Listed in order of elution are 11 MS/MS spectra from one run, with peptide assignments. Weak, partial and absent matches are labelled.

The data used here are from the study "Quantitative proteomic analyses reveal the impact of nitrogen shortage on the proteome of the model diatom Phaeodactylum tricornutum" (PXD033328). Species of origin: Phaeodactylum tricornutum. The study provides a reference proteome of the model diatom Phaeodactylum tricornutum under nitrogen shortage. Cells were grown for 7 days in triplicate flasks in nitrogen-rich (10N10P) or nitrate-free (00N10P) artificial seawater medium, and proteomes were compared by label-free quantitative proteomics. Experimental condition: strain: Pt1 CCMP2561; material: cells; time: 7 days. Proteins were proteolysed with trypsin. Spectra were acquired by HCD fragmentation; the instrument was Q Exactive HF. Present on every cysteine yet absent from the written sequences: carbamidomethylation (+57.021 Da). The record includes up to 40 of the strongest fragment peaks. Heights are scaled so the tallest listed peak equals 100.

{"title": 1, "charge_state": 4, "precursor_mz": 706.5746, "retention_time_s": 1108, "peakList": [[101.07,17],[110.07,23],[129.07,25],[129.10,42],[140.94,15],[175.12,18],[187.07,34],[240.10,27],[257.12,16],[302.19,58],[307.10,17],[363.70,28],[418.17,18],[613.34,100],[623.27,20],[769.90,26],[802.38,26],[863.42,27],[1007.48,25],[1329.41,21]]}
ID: QQQQQAVEEEQM(ox)EEEHVPGSGRPR as its M+1 isotope
Estimated confidence: 60%
Not ruled out: anything else, probability 40%
Measured neutral mass: 2822.269 Da (M+1 peak)
Peak labels: y1 at 175.12; y7++ at 363.70; b2 at 257.12; b2-NH3 at 240.10; a1 at 101.07; imm. H at 110.07

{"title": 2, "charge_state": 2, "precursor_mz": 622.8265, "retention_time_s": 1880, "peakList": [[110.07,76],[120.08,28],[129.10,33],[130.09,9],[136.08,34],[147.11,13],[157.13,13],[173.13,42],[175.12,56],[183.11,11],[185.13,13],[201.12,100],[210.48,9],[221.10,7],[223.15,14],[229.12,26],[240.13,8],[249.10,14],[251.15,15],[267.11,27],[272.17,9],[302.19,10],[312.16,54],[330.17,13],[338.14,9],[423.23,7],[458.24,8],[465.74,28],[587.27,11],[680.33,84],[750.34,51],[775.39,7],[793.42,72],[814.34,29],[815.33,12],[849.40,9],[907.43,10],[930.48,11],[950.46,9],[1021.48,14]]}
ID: IAEHLSAEFAR as its M+1 isotope
Estimated confidence: 99%
Mods: none; Elemental formula: C55H86N16O17; Theoretical neutral mass: 1242.6357 Da; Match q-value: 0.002; Measured neutral mass: 1243.638 Da (M+1 peak)
Peak labels: y1 at 175.12; y6 at 680.33; y7 at 793.42; y8 at 930.48; y8++ at 465.74; b2 at 185.13; a2 at 157.13; int AEH at 338.14; imm. H at 110.07; imm. F at 120.08

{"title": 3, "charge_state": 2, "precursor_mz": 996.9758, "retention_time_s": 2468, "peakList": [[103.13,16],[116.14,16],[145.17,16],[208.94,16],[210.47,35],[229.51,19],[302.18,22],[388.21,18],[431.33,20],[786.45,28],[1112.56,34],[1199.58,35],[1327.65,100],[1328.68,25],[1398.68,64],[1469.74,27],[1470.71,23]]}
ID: FAM(ox)SAAAGASPNDLASGVSPR
Estimated confidence: 90%
Mods: oxidation on M3; Elemental formula: C83H133N25O30S; Theoretical neutral mass: 1991.9371 Da; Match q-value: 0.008; Measured neutral mass: 1991.937 Da; Peptide ends: one end was not made by the enzyme
Peak labels: y8 at 786.45; y11 at 1112.56; y12 at 1199.58; y14 at 1327.65; y15 at 1398.68; y16 at 1469.74

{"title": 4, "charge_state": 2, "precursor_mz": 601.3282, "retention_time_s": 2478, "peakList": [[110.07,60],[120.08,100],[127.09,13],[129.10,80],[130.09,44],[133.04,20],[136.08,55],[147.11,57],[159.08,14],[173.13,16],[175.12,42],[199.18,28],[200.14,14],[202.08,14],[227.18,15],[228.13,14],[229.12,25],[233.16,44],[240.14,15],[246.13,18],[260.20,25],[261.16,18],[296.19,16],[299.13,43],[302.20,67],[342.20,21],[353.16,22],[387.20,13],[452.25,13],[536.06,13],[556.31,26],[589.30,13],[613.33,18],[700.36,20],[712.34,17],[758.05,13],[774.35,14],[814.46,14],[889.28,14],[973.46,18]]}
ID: ILCLSGPPGTGK as its M+2 isotope
Estimated confidence: 99%
Mods: only the fixed ones; Elemental formula: C52H90N14O16S; Theoretical neutral mass: 1198.6380 Da; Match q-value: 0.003; Measured neutral mass: 1200.642 Da (M+2 peak)
Peak labels: y1 at 147.11; y6 at 556.31; y7 at 613.33; y8 at 700.36; y10 at 973.46; b2 at 227.18; b3 at 387.20; y1-H2O at 129.10; y1-NH3 at 130.09; a2 at 199.18; imm. C(cam) at 133.04

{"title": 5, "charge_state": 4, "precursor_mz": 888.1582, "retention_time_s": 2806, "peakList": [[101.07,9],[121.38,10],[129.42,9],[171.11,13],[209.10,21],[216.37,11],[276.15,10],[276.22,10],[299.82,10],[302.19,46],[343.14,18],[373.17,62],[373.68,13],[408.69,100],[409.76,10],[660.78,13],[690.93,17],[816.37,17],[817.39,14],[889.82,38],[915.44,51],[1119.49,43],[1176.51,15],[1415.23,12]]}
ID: AHAVNHDAVPAACFTHPEISM(ox)VGPTEEQCVEK as its M+2 isotope
Estimated confidence: 60%
Not ruled out: anything else, probability 40%
Measured neutral mass: 3548.604 Da (M+2 peak)
Peak labels: y2 at 276.15; y9 at 1119.49; y10 at 1176.51; b2 at 209.10; b7++ at 373.17; b8 at 816.37; b8++ at 408.69; b9 at 915.44; int AV at 171.11; imm. Q at 101.07

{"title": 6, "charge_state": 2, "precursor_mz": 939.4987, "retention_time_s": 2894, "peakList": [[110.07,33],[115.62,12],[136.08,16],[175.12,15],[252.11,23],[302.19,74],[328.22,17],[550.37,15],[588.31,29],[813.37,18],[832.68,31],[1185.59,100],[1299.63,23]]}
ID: LLTIHNPVSAQDGNLER as its M+1 isotope
Estimated confidence: 90%
Mods: none; Elemental formula: C80H133N25O27; Theoretical neutral mass: 1875.9803 Da; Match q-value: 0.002; Measured neutral mass: 1876.983 Da (M+1 peak)
Peak labels: y1 at 175.12; y5 at 588.31; y11 at 1185.59; y12 at 1299.63; b3 at 328.22; y7-H2O at 813.37; int HN at 252.11; imm. H at 110.07

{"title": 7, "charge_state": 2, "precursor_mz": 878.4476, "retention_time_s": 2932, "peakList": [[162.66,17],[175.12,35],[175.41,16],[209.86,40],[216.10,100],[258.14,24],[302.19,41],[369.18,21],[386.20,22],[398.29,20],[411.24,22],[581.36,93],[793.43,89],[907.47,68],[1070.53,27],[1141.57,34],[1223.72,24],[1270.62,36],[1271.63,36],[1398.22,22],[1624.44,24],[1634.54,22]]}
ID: TNLGVEAYNPDGIVHR as its M+1 isotope
Estimated confidence: 99%
Mods: none; Elemental formula: C76H119N23O25; Theoretical neutral mass: 1753.8747 Da; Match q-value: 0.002; Measured neutral mass: 1754.881 Da (M+1 peak)
Peak labels: y1 at 175.12; y3 at 411.24; y5 at 581.36; y7 at 793.43; y8 at 907.47; y9 at 1070.53; y10 at 1141.57; y11 at 1270.62; b2 at 216.10; b4 at 386.20; b4-NH3 at 369.18; y11 M+1 at 1271.63

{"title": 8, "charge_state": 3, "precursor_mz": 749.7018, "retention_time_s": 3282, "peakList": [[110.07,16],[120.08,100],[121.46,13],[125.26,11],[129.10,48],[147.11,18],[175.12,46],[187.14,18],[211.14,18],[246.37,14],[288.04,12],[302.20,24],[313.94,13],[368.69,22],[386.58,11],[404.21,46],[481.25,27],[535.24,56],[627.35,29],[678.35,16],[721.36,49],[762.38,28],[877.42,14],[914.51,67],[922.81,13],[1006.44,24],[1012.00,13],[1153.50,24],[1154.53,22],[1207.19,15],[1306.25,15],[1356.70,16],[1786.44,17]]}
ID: KNEIHNAATIFEDNLGSSER as its M+2 isotope
Estimated confidence: 90%
Mods: none; Elemental formula: C94H149N29O35; Theoretical neutral mass: 2244.0771 Da; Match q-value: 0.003; Measured neutral mass: 2246.084 Da (M+2 peak)
Peak labels: y1 at 175.12; y5 at 535.24; y7 at 762.38; y8 at 877.42; y9 at 1006.44; y10 at 1153.50; b6++ at 368.69; b7++ at 404.21; b9-H2O++ at 481.25; imm. H at 110.07; imm. F at 120.08

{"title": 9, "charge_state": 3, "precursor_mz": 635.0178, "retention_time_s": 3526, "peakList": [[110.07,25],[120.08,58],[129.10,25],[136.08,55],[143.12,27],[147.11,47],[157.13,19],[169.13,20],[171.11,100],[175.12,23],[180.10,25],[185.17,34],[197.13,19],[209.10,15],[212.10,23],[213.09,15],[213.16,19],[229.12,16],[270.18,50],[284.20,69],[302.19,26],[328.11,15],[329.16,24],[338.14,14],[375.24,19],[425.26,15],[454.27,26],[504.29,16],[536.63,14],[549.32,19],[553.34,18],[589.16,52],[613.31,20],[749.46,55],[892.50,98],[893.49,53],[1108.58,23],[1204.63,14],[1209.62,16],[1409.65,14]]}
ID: LGVVIDTPDDGAPVVHAVK as its M+1 isotope
Estimated confidence: 90%
Mods: none; Elemental formula: C85H140N22O27; Theoretical neutral mass: 1901.0258 Da; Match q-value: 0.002; Measured neutral mass: 1902.032 Da (M+1 peak)
Peak labels: y1 at 147.11; y4 at 454.27; y5 at 553.34; y7 at 749.46; y7++ at 375.24; y12 at 1204.63; b2 at 171.11; b3 at 270.18; y1-H2O at 129.10; a2 at 143.12; int PDD at 328.11; int PVVHA at 504.29; imm. H at 110.07

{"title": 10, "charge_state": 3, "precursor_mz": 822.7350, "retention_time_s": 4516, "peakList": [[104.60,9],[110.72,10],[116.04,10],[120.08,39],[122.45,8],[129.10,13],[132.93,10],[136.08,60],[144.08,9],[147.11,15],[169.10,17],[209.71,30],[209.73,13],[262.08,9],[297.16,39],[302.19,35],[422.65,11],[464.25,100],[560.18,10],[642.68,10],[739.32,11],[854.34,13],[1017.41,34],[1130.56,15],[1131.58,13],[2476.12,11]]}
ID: HPQTQM(ox)DYPAQFVGTALVPGYK as its M+2 isotope
Estimated confidence: 40%
Not ruled out: HPQTQM(ox)DYPAQ(deam)FVGTALVPGYK as its M+1 isotope, probability 20%; anything else, probability 40%
Deamidation and a 13C precursor both add about 1 Da.
Measured neutral mass: 2465.183 Da (M+2 peak)
Peak labels (best match): y1 at 147.11; y4 at 464.25; b6 at 739.32; b7 at 854.34; b8 at 1017.41; y1-H2O at 129.10; int PA at 169.10; int PAQ at 297.16; imm. F at 120.08; imm. Y at 136.08

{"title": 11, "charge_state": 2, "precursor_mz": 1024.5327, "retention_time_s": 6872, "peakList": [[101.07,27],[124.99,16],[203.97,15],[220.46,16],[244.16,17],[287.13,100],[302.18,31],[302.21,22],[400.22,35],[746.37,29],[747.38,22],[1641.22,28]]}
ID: TGQLVFEALLNNPEFEPK as its M+2 isotope
Estimated confidence: 60%
Not ruled out: anything else, probability 40%
Measured neutral mass: 2047.051 Da (M+2 peak)
Peak labels: y2 at 244.16; y6 at 746.37; b3 at 287.13; b4 at 400.22; imm. Q at 101.07